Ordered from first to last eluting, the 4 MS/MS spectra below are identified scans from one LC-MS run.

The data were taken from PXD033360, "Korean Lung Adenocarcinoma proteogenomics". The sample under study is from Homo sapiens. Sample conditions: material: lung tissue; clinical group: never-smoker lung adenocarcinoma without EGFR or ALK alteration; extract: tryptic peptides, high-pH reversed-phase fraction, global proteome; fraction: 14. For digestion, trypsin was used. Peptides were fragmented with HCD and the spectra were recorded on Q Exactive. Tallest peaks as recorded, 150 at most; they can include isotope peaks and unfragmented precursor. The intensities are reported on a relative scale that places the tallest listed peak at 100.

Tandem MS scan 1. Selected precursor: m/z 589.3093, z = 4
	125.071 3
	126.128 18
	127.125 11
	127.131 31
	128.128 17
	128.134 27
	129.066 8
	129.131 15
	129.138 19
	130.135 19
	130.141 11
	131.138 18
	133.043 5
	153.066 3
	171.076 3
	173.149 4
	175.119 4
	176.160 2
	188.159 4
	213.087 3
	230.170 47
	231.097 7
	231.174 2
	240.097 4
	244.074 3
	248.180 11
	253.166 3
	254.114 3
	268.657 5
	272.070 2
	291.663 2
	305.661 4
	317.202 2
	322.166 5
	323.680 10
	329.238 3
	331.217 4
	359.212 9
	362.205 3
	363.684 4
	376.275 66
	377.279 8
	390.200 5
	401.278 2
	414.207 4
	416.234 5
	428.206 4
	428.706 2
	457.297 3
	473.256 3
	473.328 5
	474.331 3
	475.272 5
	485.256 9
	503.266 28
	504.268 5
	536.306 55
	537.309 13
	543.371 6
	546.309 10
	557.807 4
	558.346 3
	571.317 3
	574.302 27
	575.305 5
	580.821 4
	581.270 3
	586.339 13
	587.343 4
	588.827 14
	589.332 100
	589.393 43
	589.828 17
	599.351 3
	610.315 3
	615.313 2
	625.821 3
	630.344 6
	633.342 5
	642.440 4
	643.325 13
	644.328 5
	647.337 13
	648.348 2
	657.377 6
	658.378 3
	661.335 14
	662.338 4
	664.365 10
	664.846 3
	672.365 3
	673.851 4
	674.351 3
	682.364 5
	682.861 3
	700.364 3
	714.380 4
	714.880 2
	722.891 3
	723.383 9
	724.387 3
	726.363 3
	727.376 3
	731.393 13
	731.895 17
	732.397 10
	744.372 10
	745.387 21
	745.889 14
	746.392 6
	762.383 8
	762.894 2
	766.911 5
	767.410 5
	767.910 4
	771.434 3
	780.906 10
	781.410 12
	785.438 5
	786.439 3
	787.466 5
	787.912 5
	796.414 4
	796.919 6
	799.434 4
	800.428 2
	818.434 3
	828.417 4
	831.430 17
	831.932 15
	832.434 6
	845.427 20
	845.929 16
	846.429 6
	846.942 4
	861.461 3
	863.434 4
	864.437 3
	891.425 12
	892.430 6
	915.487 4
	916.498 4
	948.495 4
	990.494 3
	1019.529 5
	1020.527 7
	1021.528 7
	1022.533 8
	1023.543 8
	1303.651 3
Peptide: (tmt)-EGSASTEVLRTEAEQC(cam)K(tmt) picked at isotope +1
Probability correct: 99%
Assignments: 126.128 tag reporter | 127.125 tag reporter | 127.131 tag reporter | 128.128 tag reporter | 128.134 tag reporter | 129.131 tag reporter | 129.138 tag reporter | 130.135 tag reporter | 130.141 tag reporter | 131.138 tag reporter | 133.043 imm C(cam) | 213.087 internal-TE-H2O | 230.170 intact tag | 231.097 internal-TE | 231.174 intact tag isotope | 268.657 y2++ | 331.217 a1+ | 359.212 b1+ | 376.275 y1+ | 377.279 y1+ isotope | 416.234 b2+ | 475.272 a3+ | 485.256 b3-H2O+ | 503.266 b3+ | 504.268 b3+ isotope | 536.306 y2+ | 537.309 y2+ isotope | 546.309 a4+ | 574.302 b4+ | 575.305 b4+ isotope | 625.821 y8++ | 630.344 b10++ | 633.342 a5+ | 643.325 b5-H2O+ | 644.328 b5-H2O+ isotope | 647.337 y3-NH3+ | 661.335 b5+ | 662.338 b5+ isotope | 664.365 y3+ | 673.851 y9-NH3++ | 674.351 y9-NH3++ isotope | 682.364 y9++ | 682.861 y9++ isotope | 722.891 y10-H2O++ | 723.383 y10-NH3++ | 731.895 y10++ | 732.397 y10++ isotope | 744.372 b6-H2O+ | 745.387 b12++ | 745.889 b12++ isotope | 746.392 b12++ 2nd isotope | 762.383 b6+ | 780.906 b13++ | 781.410 b13++ isotope | 787.912 y11-NH3++ | 796.414 y11++ | 796.919 y11++ isotope | 845.427 b14++ | 845.929 b14++ isotope | 846.429 b14++ 2nd isotope | 863.434 a7+ | 864.437 a7+ isotope | 891.425 b7+ | 892.430 b7+ isotope | 990.494 b8+

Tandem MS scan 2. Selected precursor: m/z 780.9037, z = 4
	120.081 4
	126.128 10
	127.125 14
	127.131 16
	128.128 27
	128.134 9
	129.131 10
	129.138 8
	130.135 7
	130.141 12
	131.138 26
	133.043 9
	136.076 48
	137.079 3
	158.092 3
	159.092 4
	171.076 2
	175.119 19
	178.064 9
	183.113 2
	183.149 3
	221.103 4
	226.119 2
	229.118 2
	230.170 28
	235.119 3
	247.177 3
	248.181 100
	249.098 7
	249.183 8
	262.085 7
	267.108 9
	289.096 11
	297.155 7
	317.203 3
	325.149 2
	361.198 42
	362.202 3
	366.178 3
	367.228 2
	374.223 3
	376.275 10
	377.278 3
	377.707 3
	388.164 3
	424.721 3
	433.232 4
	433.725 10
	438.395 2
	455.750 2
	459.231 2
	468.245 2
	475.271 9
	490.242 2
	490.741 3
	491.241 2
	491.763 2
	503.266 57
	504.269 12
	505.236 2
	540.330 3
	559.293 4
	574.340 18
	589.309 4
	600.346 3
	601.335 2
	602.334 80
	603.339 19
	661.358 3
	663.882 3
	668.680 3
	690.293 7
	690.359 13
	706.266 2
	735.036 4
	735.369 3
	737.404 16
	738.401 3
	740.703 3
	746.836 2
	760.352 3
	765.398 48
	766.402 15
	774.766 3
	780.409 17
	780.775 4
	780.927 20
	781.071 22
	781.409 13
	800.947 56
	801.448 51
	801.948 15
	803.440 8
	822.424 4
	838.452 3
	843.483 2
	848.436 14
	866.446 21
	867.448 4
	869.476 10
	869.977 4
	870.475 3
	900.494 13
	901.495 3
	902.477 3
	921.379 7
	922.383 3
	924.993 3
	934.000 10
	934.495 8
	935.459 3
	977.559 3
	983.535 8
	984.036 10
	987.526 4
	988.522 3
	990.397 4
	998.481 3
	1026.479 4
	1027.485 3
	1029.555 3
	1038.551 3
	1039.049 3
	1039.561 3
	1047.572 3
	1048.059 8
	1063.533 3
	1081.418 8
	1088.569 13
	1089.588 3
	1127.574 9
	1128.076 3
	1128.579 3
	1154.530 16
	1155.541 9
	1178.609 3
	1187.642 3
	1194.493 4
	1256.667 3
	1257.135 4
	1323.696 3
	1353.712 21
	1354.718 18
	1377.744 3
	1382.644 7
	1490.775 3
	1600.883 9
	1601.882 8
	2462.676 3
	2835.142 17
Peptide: (tmt)-SGEVYTC(cam)QVEHPSVTSPLTVEWRAR picked at isotope +3
Probability correct: 90%
Assignments: 126.128 tag reporter | 127.125 tag reporter | 127.131 tag reporter | 128.128 tag reporter | 128.134 tag reporter | 129.131 tag reporter | 129.138 tag reporter | 130.135 tag reporter | 130.141 tag reporter | 131.138 tag reporter | 133.043 imm C(cam) | 136.076 imm Y | 137.079 imm Y isotope | 158.092 y1-NH3+ | 159.092 imm W | 175.119 y1+ | 230.170 intact tag | 317.203 b1+ | 366.178 internal-VEH | 374.223 b2+ | 388.164 internal-C(cam)QV | 475.271 a3+ | 503.266 b3+ | 504.269 b3+ isotope | 574.340 a4+ | 602.334 b4+ | 603.339 b4+ isotope | 737.404 a5+ | 738.401 a5+ isotope | 760.352 b11++ | 765.398 b5+ | 766.402 b5+ isotope | 838.452 a6+ | 848.436 b6-H2O+ | 866.446 b6+ | 867.448 b6+ isotope | 998.481 a7+ | 1026.479 b7+ | 1027.485 b7+ isotope | 1154.530 b8+ | 1155.541 b8+ isotope | 1382.644 b10+

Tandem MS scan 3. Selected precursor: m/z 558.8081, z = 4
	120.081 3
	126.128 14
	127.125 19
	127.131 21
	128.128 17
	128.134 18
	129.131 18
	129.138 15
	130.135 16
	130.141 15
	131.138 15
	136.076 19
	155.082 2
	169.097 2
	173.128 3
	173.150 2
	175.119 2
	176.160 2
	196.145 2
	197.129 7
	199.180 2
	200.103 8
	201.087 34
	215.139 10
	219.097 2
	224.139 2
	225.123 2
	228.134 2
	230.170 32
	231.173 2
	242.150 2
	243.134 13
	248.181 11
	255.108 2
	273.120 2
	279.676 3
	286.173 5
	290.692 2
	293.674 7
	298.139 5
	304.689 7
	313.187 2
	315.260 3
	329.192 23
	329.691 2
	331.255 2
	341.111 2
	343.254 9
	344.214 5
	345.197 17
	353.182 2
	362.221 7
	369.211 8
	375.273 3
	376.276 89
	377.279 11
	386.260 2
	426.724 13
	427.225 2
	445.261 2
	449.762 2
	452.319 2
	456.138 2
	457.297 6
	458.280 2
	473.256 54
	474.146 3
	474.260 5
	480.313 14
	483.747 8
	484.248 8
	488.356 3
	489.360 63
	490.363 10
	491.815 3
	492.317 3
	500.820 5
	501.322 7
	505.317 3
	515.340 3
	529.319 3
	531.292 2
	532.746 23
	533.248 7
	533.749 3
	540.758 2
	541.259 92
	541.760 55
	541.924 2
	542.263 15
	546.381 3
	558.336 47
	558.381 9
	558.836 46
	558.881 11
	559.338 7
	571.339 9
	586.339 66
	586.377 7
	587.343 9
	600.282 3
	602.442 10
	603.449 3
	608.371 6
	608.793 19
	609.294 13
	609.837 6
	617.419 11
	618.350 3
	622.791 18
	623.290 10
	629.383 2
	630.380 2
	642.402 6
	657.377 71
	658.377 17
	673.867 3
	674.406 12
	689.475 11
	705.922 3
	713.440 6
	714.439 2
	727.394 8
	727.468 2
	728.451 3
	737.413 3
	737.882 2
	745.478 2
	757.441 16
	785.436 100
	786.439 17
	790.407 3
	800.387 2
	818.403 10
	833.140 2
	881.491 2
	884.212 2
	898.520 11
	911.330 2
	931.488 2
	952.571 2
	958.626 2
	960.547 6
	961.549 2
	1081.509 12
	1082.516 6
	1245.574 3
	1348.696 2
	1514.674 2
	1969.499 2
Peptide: (tmt)-LHQEDNDYINASLIK(tmt) picked at isotope +1
Probability correct: 99%
Assignments: 126.128 tag reporter | 127.125 tag reporter | 127.131 tag reporter | 128.128 tag reporter | 128.134 tag reporter | 129.131 tag reporter | 129.138 tag reporter | 130.135 tag reporter | 130.141 tag reporter | 131.138 tag reporter | 136.076 imm Y | 230.170 intact tag | 231.173 intact tag isotope | 255.108 internal-NAS-H2O | 273.120 internal-NAS | 304.689 b3++ | 315.260 a1+ | 343.254 b1+ | 369.211 b4++ | 376.276 y1+ | 377.279 y1+ isotope | 426.724 b5++ | 427.225 b5++ isotope | 452.319 a2+ | 474.146 internal-EDND | 480.313 b2+ | 483.747 b6++ | 484.248 b6++ isotope | 489.360 y2+ | 490.363 y2+ isotope | 532.746 b7-NH3++ | 533.248 b7-NH3++ isotope | 533.749 b7-NH3++ 2nd isotope | 541.259 b7++ | 541.760 b7++ isotope | 542.263 b7++ 2nd isotope | 602.442 y3+ | 603.449 y3+ isotope | 608.371 b3+ | 622.791 b8++ | 623.290 b8++ isotope | 689.475 y4+ | 737.413 b4+ | 1081.509 b7+ | 1082.516 b7+ isotope

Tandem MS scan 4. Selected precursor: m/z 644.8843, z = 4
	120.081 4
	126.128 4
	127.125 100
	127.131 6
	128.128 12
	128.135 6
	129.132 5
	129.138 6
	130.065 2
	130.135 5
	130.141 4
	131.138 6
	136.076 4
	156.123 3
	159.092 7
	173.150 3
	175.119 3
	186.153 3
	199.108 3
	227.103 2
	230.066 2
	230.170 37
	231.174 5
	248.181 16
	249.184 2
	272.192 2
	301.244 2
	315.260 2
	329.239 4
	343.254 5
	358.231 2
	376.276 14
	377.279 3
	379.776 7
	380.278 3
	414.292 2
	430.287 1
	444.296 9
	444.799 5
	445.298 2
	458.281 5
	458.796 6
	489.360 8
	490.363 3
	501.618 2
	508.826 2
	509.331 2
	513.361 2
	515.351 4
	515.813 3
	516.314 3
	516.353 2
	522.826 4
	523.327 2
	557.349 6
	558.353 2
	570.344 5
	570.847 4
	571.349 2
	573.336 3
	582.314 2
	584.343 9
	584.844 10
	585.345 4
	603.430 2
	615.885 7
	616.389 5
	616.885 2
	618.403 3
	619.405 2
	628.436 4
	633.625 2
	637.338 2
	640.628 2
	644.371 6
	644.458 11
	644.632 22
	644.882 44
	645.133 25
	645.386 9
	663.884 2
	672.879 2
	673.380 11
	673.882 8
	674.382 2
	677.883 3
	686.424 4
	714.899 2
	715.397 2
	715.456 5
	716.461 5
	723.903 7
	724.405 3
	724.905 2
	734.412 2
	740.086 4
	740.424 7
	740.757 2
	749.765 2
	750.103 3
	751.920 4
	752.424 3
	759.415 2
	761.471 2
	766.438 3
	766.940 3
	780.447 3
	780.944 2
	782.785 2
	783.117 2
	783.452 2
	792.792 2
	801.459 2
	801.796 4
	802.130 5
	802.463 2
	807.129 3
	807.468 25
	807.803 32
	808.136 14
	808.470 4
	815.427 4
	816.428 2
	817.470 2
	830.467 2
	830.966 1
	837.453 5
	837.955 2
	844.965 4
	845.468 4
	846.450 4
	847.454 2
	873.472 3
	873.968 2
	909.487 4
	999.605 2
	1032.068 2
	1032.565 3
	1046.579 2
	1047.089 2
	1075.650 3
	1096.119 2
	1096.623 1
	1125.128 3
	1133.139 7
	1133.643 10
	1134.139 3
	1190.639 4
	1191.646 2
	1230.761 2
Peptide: (tmt)-VTK(tmt)EQWDTIEELIRK(tmt) picked at isotope +1
Probability correct: 99%
Assignments: 126.128 tag reporter | 127.125 tag reporter | 127.131 tag reporter | 128.128 tag reporter | 128.135 tag reporter | 129.132 tag reporter | 129.138 tag reporter | 130.135 tag reporter | 130.141 tag reporter | 131.138 tag reporter | 159.092 imm W | 230.170 intact tag | 231.174 intact tag isotope | 301.244 a1+ | 329.239 b1+ | 376.276 y1+ | 377.279 y1+ isotope | 379.776 y4++ | 380.278 y4++ isotope | 430.287 b2+ | 444.296 y5++ | 444.799 y5++ isotope | 445.298 y5++ 2nd isotope | 458.796 b4++ | 515.351 y2-NH3+ | 516.353 y2-NH3+ isotope | 522.826 b5++ | 523.327 b5++ isotope | 615.885 y8++ | 616.389 y8++ isotope | 616.885 y8++ 2nd isotope | 628.436 y3-NH3+ | 644.632 precursor++++ | 644.882 precursor++++ isotope | 645.133 precursor++++ 2nd isotope | 645.386 precursor++++ 3rd isotope | 673.380 b7++ | 673.882 b7++ isotope | 674.382 b7++ 2nd isotope | 714.899 b8-H2O++ | 715.397 b8-NH3++ | 723.903 b8++ | 724.405 b8++ isotope | 724.905 b8++ 2nd isotope | 749.765 y14+++ | 750.103 y14+++ isotope | 766.438 y10++ | 766.940 y10++ isotope | 780.447 b9++ | 780.944 b9++ isotope | 830.467 y11++ | 830.966 y11++ isotope | 844.965 b10++ | 845.468 b10++ isotope | 909.487 b11++ | 999.605 y6-NH3+ | 1230.761 y8+